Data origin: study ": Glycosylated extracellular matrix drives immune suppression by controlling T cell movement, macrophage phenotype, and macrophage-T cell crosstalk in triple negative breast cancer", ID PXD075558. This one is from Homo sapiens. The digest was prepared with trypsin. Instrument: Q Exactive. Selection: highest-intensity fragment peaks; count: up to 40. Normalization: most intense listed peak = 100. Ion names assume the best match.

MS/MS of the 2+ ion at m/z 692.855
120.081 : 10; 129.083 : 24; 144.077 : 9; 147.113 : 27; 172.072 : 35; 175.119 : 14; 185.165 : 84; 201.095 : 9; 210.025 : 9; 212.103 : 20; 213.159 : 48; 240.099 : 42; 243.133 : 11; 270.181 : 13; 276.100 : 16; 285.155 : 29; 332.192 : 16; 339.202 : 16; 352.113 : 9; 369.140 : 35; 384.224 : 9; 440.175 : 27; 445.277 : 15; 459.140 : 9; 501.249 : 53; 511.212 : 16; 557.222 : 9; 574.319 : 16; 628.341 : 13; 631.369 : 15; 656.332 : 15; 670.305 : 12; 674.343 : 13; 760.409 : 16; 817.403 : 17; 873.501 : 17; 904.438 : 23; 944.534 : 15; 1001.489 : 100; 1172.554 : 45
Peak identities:
* 147.113 = y1+
* 332.192 = y3+
* 445.277 = y4+
* 574.319 = y5+
* 817.403 = y7+
* 904.438 = y8+
* 1001.489 = y9+
* 501.249 = y9++
* 1172.554 = y11+
* 213.159 = b2+
* 270.181 = b3+
* 384.224 = b4+
* 185.165 = a2+
* 144.077 = GN-CO internal
* 172.072 = GN internal
* 212.103 = NP internal
* 243.133 = EL internal
* 285.155 = LGN internal
* 557.222 = PSNEE internal
* 670.305 = PSNEEL internal
Top hit: VLGNPSNEELNAK
Match probability: 0.99
PTMs: none | Chemical formula: C58H97N17O22 | Calculated mass: 1383.6994 Da | Share of listed intensity explained: 63% | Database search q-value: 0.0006 | Source protein: Myosin light chain 1/3, skeletal muscle isoform (MYL1, P05976) | Position in protein: 94-106 | Observed mass: 1383.695 Da | Residues the ladder does not order: V1-L2, N7-E8, N11-A12